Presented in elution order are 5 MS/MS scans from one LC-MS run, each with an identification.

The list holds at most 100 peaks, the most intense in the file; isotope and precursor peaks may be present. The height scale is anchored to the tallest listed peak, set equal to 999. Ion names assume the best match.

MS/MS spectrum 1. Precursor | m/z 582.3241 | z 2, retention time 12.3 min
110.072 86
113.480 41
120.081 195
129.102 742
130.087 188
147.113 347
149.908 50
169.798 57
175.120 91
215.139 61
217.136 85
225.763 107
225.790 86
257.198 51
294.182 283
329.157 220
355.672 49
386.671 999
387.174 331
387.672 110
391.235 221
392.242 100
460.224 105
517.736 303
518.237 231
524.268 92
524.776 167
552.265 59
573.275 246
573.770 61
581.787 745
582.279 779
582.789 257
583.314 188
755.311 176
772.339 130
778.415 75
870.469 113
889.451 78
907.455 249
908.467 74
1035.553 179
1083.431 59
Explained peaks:
120.081 → imm(F)
129.102 → y1-18
130.087 → y1-17
147.113 → y1
257.198 → b2
294.182 → y2
778.415 → y7
870.469 → b8
889.451 → y8-18
907.455 → y8
1035.553 → y9
Candidate sequences:
#1 KKEEGNALFK	near certain, 99%
Calculated monoisotopic mass: 1162.6346 Da; Error: -0.8 ppm; Bonds covered: 5 of 9; Residues the ladder does not order: E4-L8

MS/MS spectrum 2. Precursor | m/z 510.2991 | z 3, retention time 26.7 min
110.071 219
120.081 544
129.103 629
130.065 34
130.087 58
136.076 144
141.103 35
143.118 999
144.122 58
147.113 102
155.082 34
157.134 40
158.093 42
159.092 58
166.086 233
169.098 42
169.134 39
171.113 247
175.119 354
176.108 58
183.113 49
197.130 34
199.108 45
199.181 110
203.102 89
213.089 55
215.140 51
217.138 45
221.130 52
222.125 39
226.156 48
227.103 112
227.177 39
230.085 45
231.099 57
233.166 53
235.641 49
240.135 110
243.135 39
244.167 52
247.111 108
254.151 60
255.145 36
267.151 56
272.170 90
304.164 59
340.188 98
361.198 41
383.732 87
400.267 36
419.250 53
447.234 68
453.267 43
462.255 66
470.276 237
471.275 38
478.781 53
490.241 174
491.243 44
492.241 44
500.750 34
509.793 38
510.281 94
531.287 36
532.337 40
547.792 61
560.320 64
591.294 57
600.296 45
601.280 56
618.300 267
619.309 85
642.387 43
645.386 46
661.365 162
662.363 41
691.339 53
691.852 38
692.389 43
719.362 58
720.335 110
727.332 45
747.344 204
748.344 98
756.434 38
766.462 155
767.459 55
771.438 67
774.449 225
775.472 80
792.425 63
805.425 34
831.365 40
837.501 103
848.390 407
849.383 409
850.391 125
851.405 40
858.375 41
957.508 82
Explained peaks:
158.093 → y1-17
169.098 → b3^2+
175.119 → y1
222.125 → b2-18
235.641 → y4^2+
240.135 → b2
255.145 → y2-17
272.170 → y2
383.732 → y7^2+
419.250 → y8^2+
470.276 → y4
471.275 → y4 isotope
532.337 → y10^2+
645.386 → y12^2+
692.389 → b6
766.462 → y7
767.459 → y7 isotope
837.501 → y8
Candidate sequences:
#1 [-17.0265]-QKPELIAPAKPTPR	near certain, 99%
Calculated monoisotopic mass: 1527.8773 Da; Error: -1.2 ppm; Bonds covered: 8 of 13; Residues the ladder does not order: Q1-K2, P8-K10, P11-T12

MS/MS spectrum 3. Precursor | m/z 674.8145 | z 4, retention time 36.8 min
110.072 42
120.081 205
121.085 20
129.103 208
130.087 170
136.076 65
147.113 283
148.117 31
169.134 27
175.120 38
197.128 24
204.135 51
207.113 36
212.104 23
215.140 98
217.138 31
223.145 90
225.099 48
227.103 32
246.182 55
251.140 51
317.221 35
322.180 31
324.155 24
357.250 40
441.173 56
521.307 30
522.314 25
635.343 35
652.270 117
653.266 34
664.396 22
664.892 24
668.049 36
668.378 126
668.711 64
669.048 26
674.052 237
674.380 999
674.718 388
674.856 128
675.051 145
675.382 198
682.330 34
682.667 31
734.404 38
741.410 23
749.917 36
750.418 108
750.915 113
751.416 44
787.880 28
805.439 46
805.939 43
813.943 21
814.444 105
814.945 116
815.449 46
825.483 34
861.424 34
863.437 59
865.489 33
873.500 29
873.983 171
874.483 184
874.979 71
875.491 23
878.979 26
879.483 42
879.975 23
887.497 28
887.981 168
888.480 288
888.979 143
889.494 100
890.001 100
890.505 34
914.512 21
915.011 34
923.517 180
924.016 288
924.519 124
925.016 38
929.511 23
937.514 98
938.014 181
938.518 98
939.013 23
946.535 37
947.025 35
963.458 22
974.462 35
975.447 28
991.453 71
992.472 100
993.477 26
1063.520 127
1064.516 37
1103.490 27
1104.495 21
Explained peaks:
110.072 → imm(H)
120.081 → imm(F)
121.085 → imm(F) isotope
129.103 → y1-18
130.087 → y1-17
147.113 → y1
148.117 → y1 isotope
204.135 → y2
225.099 → b2
317.221 → y3
324.155 → internal PPE
441.173 → b4
652.270 → b6
682.330 → y20^3+
682.667 → y20^3+ isotope
787.880 → y16^2+
861.424 → y17^2+
946.535 → y8
974.462 → y19^2+
Candidate sequences:
#1 SHSEPNPPEFGAAADGDADRNMILGK	very likely, 90%
Calculated monoisotopic mass: 2695.2296 Da; Error: -0.3 ppm; Bonds covered: 10 of 25; Residues the ladder does not order: S1-H2, S3-E4, P5-N6, P8-E9, G11-A18, D19-I23

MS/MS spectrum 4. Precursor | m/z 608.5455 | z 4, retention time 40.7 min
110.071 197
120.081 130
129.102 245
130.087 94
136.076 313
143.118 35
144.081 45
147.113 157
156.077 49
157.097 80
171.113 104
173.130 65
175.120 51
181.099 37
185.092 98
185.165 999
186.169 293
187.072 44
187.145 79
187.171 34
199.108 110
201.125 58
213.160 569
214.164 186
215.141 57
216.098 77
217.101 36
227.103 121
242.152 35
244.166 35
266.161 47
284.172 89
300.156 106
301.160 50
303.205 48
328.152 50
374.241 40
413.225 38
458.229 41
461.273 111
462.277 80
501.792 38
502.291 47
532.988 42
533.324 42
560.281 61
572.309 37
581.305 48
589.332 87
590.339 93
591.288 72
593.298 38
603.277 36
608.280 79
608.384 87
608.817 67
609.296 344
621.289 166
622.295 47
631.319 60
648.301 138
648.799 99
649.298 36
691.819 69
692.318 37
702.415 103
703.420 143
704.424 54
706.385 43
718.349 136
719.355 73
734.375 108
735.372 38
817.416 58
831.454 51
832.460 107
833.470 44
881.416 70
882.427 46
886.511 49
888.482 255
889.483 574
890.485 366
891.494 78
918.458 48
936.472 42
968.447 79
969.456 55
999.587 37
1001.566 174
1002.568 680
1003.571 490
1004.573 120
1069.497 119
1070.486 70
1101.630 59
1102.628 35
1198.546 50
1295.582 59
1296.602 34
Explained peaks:
110.071 → imm(H)
120.081 → imm(F)
129.102 → y1-18
130.087 → y1-17
136.076 → imm(Y)
147.113 → y1
266.161 → y2-18
284.172 → y2
328.152 → internal PET
458.229 → b4
560.281 → y4
593.298 → a5
603.277 → b5-18
621.289 → b5
622.295 → b5 isotope
631.319 → y5
648.301 → y11^2+
648.799 → y11^2+ isotope
649.298 → y11^2+ 2nd isotope
691.819 → y12^2+
692.318 → y12^2+ isotope
718.349 → y6
719.355 → y6 isotope
734.375 → b6
735.372 → b6 isotope
817.416 → b7-18
881.416 → y7
882.427 → y7 isotope
918.458 → b8-18
936.472 → b8
968.447 → y8
969.456 → y8 isotope
1069.497 → y9
1198.546 → y10
1295.582 → y11
Candidate sequences:
#1 KAEEYLTTLSPETSYSAFEHK	near certain, 99%
Calculated monoisotopic mass: 2430.1591 Da; Error: -2.5 ppm; Bonds covered: 15 of 20; Residues the ladder does not order: K1-E4, F18-E19
Apparently also in the isolation window: LVLGELQSAGVK, 2+, precursor 607.36. Ions: b2 213.160, y3 303.205, y4 374.241, y5 461.273, y6 589.332, y7 702.415, y8 831.454, y9 888.482, y10 1001.566

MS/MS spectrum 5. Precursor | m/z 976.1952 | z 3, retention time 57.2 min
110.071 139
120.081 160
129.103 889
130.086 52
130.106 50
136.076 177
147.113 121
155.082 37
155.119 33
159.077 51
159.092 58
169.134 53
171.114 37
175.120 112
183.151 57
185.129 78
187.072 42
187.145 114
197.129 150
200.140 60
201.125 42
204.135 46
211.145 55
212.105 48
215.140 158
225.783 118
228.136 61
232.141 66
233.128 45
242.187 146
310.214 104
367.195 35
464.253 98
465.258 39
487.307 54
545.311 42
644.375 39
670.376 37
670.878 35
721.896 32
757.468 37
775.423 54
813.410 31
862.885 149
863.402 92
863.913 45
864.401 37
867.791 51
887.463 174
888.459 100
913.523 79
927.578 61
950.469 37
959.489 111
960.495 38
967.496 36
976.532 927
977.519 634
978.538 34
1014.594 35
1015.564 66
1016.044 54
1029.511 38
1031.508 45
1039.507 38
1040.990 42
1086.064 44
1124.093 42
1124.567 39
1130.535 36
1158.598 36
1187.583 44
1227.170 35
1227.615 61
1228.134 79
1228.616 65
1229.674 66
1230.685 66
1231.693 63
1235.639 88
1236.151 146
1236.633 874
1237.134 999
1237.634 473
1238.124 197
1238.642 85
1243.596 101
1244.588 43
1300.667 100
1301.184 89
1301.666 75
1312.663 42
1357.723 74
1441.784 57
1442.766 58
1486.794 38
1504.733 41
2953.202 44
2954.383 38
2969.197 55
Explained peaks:
120.081 → imm(F)
159.092 → imm(W)
175.120 → y1
187.145 → a2
197.129 → b2-18
215.140 → b2
232.141 → y2
310.214 → b3-18
545.311 → y5
644.375 → y6
757.468 → y7
927.578 → y9
1014.594 → y10
1015.564 → y18^2+
1227.615 → y22-17^2+
1229.674 → y12
1230.685 → y12 isotope
1231.693 → y12 2nd isotope
1236.151 → y22^2+
1441.784 → y14
Candidate sequences:
#1 ITIKPQTDRWVFPDTNSGIIVLAEGR	near certain, 99%
Calculated monoisotopic mass: 2925.5712 Da; Error: -2.6 ppm; Bonds covered: 12 of 25; Residues the ladder does not order: I1-T2, I3-K4, P5-D8, R9-F12, P13-D14, T15-N16, G18-I19, L22-E24

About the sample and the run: The proteins had been digested by trypsin. The fragmentation method was HCD.